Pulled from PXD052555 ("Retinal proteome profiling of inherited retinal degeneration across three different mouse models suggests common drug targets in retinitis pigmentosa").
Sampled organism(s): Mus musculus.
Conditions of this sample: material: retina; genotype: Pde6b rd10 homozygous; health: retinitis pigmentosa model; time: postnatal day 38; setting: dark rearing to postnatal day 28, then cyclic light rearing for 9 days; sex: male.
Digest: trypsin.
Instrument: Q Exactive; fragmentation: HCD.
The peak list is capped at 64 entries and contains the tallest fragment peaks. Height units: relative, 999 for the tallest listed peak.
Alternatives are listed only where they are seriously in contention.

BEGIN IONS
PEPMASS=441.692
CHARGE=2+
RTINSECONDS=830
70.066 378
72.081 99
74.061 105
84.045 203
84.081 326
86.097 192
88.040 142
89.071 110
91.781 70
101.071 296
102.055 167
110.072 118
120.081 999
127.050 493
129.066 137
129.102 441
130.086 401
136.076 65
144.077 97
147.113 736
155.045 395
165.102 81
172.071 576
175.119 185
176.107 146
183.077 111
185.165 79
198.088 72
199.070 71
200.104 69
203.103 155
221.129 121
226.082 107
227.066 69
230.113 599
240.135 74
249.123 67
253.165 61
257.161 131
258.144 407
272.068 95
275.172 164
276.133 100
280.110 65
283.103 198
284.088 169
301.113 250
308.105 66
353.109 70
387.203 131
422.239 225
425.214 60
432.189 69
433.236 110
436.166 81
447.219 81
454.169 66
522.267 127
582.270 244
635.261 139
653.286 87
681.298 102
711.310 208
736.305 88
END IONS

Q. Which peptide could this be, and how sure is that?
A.
1. GNEC(cam)FQK (0.99)

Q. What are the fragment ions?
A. 120.081 is immonium F, 147.113 is y(1), 172.071 is b(2), 129.102 is y(1)-H2O, 258.144 is y(2)-NH3, 130.086 is y(1)-NH3, 155.045 is b(2)-NH3, 84.081 is immonium K-NH3, 101.071 is immonium Q, 301.113 is b(3), 582.270 is y(4), 422.239 is y(3), 711.310 is y(5), 84.045 is immonium E-H2O, 283.103 is b(3)-H2O, 284.088 is b(3)-NH3, 102.055 is immonium E, 275.172 is y(2), 257.161 is y(2)-H2O, 276.133 is internal FQ, 144.077 is a(2), 436.166 is internal C(cam)FQ, 308.105 is internal C(cam)F, 280.110 is internal C(cam)F-CO

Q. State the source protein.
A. Stress-induced-phosphoprotein 1 (Stip1, Q60864), residues 367 to 373.